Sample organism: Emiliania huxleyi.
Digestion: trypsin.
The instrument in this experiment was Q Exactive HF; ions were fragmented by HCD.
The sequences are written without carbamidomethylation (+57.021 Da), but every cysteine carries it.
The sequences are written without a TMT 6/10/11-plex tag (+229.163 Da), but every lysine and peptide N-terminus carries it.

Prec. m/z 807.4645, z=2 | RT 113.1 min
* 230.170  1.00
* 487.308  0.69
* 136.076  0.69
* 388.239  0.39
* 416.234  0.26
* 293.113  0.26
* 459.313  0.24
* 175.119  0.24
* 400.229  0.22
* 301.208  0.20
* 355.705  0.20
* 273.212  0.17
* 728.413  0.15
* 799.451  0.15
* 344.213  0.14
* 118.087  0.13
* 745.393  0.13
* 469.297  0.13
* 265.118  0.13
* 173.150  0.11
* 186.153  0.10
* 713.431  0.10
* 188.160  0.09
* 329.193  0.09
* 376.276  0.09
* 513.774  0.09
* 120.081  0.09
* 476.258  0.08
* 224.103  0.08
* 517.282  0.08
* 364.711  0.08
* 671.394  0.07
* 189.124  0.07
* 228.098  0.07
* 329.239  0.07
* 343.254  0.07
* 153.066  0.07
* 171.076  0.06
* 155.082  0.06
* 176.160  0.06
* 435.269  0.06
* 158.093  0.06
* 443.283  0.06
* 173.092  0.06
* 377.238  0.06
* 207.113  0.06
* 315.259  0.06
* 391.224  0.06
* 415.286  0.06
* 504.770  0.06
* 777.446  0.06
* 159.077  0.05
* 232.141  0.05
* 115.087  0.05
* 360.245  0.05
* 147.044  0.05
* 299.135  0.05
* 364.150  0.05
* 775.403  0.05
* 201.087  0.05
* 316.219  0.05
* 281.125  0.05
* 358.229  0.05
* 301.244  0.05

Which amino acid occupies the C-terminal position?
Arginine, symbol R.

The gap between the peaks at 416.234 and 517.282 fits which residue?
It works out to 101.048, which fits threonine (T) (residue mass 101.048).

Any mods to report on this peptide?
No.

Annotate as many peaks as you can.
175.119  y1
232.141  y2
329.193  y3
435.269  y8^2+
301.208  b1
416.234  b2
517.282  b3
745.393  b5
158.093  y1-17
273.212  a1
388.239  a2
230.170  cleaved tag

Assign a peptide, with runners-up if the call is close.
ADTLDSALLRPGR 0.99

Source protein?
ATP-dependent metalloprotease FtsH (EMIHUDRAFT_427625, R1BZN1), residues 348 to 360.

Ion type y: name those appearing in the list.
y1, y2, y3 and y8.